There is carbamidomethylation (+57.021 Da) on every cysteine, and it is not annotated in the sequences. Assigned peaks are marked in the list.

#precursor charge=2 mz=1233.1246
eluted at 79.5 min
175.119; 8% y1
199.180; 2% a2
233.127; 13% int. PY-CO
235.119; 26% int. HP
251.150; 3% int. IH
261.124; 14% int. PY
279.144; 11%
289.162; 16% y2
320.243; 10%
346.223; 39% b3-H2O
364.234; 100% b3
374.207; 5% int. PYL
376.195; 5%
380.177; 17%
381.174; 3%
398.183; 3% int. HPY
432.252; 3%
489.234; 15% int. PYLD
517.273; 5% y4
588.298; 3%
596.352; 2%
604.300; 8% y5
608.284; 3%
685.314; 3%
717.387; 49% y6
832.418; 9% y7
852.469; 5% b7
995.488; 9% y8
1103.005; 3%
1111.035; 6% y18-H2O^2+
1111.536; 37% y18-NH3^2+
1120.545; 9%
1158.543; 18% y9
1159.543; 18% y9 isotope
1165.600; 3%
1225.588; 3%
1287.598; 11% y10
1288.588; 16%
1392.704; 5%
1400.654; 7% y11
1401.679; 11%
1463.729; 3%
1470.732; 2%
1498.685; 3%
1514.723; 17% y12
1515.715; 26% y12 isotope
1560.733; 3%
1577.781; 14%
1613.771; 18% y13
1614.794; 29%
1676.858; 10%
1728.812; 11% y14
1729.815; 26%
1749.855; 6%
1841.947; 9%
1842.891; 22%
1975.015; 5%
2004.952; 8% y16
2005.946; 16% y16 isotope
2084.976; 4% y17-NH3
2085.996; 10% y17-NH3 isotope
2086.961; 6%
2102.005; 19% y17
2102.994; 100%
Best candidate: LIHPYLDVNLEYYDLSVENR
Assignment confidence: 99%
Theoretical neutral mass: 2464.2274 Da
Precursor mass error: +2.9 ppm
Share of listed intensity explained: 62%
Protein: Isocitrate dehydrogenase [NADP] (SAMN04488557_1173, A0A1I7N371)
Protein positions: 30-49
Termini: one end was not made by the enzyme
Order not shown by the fragments: L1-H3, Y5-L6, V17-E18

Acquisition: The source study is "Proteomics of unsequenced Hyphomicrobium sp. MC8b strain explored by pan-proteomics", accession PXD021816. Sample origin: Hyphomicrobium sp. MC8b. Experimental condition: strain: MC8b; material: cells; medium: mineral minimal medium; time: exponential phase; genome: PRJEB40967. Enzyme used for proteolysis: trypsin. The instrument used was Q Exactive HF.